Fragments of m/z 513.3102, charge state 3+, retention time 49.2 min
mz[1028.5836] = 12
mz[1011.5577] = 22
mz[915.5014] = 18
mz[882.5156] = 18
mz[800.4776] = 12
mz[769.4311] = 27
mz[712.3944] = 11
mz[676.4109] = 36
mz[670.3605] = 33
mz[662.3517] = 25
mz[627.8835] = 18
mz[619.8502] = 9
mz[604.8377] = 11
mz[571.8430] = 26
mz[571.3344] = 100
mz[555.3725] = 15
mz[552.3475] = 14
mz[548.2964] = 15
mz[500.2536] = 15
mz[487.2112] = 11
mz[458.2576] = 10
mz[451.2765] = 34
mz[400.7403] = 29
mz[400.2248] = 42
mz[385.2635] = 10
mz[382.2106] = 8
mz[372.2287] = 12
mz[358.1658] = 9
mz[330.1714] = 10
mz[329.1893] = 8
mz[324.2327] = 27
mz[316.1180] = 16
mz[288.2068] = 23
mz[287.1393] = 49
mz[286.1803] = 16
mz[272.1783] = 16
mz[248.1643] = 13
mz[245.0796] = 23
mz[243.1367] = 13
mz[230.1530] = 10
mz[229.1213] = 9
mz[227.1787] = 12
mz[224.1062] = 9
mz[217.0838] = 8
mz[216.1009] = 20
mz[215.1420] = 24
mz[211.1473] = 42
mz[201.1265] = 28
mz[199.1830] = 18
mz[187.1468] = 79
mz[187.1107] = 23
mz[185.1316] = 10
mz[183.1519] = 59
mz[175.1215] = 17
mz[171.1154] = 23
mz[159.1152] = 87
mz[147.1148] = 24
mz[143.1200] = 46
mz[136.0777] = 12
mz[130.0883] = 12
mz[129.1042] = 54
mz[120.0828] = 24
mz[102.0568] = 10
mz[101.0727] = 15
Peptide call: SVPILLDTKGPEIR (confidence 0.99)
PTMs: none
Monoisotopic mass: 1536.8875 Da
Error: +13.8 ppm
Matched intensity: 37%
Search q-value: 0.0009
Annotation:
- 571.33: y10++
- 159.12: a2
- 400.22: y3-NH3
- 676.41: y12++
- 451.28: y12+++
- 400.74: y7++
- 324.23: internal PIL
- 288.21: y2
- 187.11: b2
- 1011.56: y9-NH3
- 627.88: y11++
- 915.50: y8
- 175.12: y1
- 552.35: internal PILLD
- 800.48: y7
- 1028.58: y9
- 458.26: y8++
- 102.06: Imm-E
- 330.17: internal LDT
Probably mixed in: VADEIEIVGIHDTK (3+, m/z 513.62): y1 147.11, b2 171.12, y2 248.16, y4 500.25, y6 670.36, y7 769.43, y8 882.52

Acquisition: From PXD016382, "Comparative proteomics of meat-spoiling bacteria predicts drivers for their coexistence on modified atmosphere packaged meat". Experimental condition: material: bacterial cells; medium: meat simulation medium; time: exponential growth phase. Protease used: trypsin. Run on Q Exactive HF-X, fragmented with HCD.